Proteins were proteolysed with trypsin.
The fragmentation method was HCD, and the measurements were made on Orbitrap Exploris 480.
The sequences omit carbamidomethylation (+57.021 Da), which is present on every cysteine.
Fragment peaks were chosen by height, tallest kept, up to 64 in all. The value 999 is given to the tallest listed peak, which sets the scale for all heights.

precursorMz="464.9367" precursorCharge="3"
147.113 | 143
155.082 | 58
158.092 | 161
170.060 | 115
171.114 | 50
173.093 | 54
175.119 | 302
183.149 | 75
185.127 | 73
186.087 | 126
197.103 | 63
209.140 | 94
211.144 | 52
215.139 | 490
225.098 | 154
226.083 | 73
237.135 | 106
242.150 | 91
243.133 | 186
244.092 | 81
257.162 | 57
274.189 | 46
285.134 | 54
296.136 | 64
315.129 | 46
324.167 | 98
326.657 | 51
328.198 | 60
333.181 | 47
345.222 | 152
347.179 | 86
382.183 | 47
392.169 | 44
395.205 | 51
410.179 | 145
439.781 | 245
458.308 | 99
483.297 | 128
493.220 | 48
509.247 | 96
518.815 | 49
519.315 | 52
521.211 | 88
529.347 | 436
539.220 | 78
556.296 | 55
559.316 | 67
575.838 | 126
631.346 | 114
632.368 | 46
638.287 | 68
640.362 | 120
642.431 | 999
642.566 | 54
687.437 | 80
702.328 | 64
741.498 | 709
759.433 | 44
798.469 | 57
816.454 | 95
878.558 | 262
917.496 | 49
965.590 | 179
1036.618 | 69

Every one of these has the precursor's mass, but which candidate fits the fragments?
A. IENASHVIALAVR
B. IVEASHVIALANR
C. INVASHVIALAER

The answer is IENASHVIALAVR, option A.

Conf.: 0.99
Ions assigned:
y1 175.119
y2 274.189
y3 345.222
y4 458.308
y5 529.347
y6 642.431
y7 741.498
y8 878.558
y8++ 439.781
y9 965.590
y9++ 483.297
y10 1036.618
y10++ 518.815
y11++ 575.838
y12++ 640.362
b2 243.133
b6++ 326.657
y1-NH3 158.092
y2-NH3 257.162
y3-NH3 328.198
y12-H2O++ 631.346
b9-H2O 917.496
a2 215.139
internal AV 171.114
internal IA 185.127
internal NA 186.087
internal SH-CO 197.103
internal HV-CO 209.140
internal SH 225.098
internal EN-H2O 226.083
internal HV 237.135
internal EN 244.092
internal ASH 296.136
internal ENA 315.129
internal SHV 324.167
internal ASHV 395.205
internal NASH 410.179
y10++ isotope 519.315